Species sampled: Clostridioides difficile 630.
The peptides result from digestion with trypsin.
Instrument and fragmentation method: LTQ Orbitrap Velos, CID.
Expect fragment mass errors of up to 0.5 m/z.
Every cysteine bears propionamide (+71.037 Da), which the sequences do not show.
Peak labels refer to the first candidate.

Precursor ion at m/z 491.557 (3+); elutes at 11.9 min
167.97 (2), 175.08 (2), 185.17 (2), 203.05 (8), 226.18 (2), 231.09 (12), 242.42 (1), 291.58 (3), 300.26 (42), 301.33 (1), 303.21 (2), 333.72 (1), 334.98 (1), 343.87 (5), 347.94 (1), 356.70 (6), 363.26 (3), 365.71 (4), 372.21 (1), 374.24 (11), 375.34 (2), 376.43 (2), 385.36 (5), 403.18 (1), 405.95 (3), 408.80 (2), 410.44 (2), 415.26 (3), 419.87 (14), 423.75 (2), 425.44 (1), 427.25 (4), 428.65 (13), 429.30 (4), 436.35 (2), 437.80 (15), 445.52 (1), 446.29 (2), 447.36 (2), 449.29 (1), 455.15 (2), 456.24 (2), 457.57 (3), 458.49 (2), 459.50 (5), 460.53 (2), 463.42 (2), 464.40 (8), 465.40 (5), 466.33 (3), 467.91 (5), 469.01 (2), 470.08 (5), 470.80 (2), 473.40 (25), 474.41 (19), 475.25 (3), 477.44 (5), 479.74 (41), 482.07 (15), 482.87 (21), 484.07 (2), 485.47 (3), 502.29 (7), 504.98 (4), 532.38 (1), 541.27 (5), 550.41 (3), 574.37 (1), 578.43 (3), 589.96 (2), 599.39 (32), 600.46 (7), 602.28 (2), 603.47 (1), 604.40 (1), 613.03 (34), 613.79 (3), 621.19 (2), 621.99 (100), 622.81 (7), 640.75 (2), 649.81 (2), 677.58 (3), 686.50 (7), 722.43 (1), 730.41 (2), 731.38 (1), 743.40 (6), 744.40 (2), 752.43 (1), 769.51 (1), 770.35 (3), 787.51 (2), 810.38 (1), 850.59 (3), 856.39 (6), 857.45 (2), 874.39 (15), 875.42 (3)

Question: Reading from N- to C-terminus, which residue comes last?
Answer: It is arginine (R).

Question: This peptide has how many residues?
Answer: A total of 14 residues.

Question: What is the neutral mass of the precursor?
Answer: 1471.649 Da, the result of (m/z minus 1.00728) times 3.

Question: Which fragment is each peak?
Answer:
- 303.21: y2
- 374.24: y3
- 502.29: y4
- 599.39: y5
- 300.26: y5^2
- 743.40: y7
- 436.35: y9^2
- 578.43: y11^2
- 621.99: y12^2
- 231.09: b2
- 602.28: b5
- 730.41: b7
- 365.71: b7^2
- 874.39: b9
- 437.80: b9^2
- 613.03: y12-H2O^2
- 856.39: b9-H2O
- 428.65: b9-H2O^2
- 203.05: a2
- 375.34: y3 isotope
- 600.46: y5 isotope
- 731.38: b7 isotope
- 744.40: y7 isotope
- 857.45: b9-H2O isotope
- 875.42: b9 isotope

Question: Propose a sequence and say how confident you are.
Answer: TESM[+15.9949]HGAGSPQAQR (confidence 99%)